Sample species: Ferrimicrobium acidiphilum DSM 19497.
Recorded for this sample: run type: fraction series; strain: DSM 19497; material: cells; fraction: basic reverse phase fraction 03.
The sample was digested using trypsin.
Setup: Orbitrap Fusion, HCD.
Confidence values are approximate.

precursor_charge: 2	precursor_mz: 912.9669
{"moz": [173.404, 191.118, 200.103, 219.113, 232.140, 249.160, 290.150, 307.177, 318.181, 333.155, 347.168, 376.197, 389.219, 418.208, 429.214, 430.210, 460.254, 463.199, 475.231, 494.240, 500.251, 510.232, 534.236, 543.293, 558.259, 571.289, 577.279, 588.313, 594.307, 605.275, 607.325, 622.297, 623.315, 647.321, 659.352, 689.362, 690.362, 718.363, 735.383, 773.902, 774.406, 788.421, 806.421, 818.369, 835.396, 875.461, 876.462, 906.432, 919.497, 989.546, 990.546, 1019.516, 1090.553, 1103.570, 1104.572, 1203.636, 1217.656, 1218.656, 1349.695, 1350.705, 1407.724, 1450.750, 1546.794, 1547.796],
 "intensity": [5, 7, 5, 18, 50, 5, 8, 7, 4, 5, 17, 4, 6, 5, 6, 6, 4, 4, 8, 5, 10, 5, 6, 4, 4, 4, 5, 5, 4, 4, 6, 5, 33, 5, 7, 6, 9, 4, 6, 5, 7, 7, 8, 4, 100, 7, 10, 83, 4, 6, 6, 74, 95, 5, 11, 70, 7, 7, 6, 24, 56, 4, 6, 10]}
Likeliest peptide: FAAQGFLALAPDLYN(+0.98)GR, near certain, 99%
Modified residues: deamidation on N15
Molecular formula: C85H125N21O24
Theoretical neutral mass: 1823.9206 Da
Precursor error: -0.8 ppm
Matched intensity: 77%
Bonds covered: 13 of 16
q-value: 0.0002
From protein: Carboxymethylenebutenolidase (clcD1, A0A0D8FWP9)
Location: 49-65
Taxon: Ferrimicrobium acidiphilum
Observed mass: 1823.919 Da
Residues the ladder does not order: F1-A2, P11-D12, G16-R17
Identified fragments: [(191.118, "a_2"), (200.103, "internal AQ"), (219.113, "b_2"), (232.140, "y_2"), (290.150, "b_3"), (318.181, "internal GFL"), (333.155, "internal QGF"), (347.168, "y_3"), (389.219, "internal GFLA"), (418.208, "b_4"), (475.231, "b_5"), (510.232, "y_4"), (594.307, "a_6"), (605.275, "b_6-NH3"), (622.297, "b_6"), (623.315, "y_5"), (718.363, "b_7-NH3"), (735.383, "b_7"), (806.421, "b_8"), (818.369, "y_7-NH3"), (835.396, "y_7"), (906.432, "y_8"), (919.497, "b_9"), (990.546, "b_10"), (1019.516, "y_9"), (1090.553, "y_10"), (1203.636, "y_11"), (1350.705, "y_12"), (1407.724, "y_13")]